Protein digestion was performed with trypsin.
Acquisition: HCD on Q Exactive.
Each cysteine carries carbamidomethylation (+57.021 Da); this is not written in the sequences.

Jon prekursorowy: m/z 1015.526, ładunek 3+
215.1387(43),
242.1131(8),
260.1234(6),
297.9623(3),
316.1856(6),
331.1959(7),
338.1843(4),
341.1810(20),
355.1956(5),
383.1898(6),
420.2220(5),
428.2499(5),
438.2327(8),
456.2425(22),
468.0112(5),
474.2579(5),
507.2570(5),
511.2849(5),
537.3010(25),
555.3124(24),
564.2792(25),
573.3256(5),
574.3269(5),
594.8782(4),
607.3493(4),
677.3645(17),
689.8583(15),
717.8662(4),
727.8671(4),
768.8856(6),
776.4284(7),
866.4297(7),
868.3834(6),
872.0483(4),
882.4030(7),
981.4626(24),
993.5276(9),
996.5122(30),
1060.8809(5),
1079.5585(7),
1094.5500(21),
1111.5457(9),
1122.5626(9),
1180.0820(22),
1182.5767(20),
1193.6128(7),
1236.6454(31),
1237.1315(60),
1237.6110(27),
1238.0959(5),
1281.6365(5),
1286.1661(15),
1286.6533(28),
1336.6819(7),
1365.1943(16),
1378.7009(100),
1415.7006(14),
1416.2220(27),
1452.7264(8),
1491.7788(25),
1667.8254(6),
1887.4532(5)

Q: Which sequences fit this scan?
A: TLTGTVIDSGDGVTHVIPVADGYVIGSCIK
Estimated probability: 0.99

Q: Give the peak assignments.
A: 215.14 [b2]; 242.11 [internal-TGT-H2O]; 260.12 [internal-TGT]; 316.19 [b3]; 338.18 [internal-VTH]; 355.20 [b4-H2O]; 383.19 [internal-PVAD]; 420.22 [y3]; 456.24 [b5-H2O]; 474.26 [b5]; 507.26 [y4]; 555.31 [b6-H2O]; 564.28 [y5]; 573.33 [b6]; 677.36 [y6]; 689.86 [y13^2+]; 727.87 [b15^2+]; 776.43 [y7]; 996.51 [y9]; 1111.55 [y10]; 1122.56 [y22^2+]; 1180.08 [y23^2+]; 1182.58 [y11]; 1236.65 [y24^2+]; 1281.64 [y12]; 1286.17 [y25^2+]; 1336.68 [y26^2+]; 1365.19 [y27^2+]; 1378.70 [y13]; 1415.70 [y28^2+]; 1491.78 [y14]

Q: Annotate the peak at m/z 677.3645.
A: m/z 677.3645: y6, the last 6 residues (IGSCIK), charge 1+.